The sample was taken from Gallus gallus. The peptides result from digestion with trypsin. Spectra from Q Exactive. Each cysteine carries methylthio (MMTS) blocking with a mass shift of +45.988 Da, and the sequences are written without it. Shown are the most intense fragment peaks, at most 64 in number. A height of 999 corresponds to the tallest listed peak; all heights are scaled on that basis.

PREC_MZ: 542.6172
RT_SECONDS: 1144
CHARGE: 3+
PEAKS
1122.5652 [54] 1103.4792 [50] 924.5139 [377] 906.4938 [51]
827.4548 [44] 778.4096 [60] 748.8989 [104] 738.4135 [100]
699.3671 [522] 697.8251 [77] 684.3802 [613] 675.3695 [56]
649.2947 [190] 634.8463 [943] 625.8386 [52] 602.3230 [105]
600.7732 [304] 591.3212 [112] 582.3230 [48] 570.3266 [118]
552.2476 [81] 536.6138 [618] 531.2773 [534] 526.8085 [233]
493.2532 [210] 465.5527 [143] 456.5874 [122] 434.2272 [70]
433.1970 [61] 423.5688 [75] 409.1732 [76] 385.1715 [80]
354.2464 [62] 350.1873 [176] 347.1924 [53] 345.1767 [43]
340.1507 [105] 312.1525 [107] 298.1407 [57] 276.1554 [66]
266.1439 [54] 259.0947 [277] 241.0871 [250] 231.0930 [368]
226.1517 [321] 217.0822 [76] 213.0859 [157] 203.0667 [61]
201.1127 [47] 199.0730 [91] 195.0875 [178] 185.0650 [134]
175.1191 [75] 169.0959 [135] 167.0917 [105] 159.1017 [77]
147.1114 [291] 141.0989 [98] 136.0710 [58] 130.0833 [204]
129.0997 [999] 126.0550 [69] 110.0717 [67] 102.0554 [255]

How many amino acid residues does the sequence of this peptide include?
It contains 15 residues.

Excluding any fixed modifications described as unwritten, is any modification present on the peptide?
Negative.

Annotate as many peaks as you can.
147.11 y1 +K; 276.16 y2 +E; 347.19 y3 +A; 434.23 y4 +S; 531.28 y5 +P; 266.14 y5++; 699.37 y7 +PA; 350.19 y7++; 827.45 y8 +K; 924.51 y9 +P; 526.81 y10++ +K; 634.85 y12++ +SE; 423.57 y12+++; 684.38 y13++ +V; 456.59 y13+++; 748.90 y14++ +E; 259.09 b2 +EE; 582.32 y11-H2O++; 625.84 y12-H2O++; 675.37 y13-H2O++; 340.15 b3-H2O; 102.06 a1; 536.61 p-H2O+++; 169.10 internal-PA; 199.07 internal-SE-H2O; 217.08 internal-SE; 345.18 internal-SEK; 385.17 internal-PSAE

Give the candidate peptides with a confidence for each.
1. EEVSEKPKPAPSAEK (99%)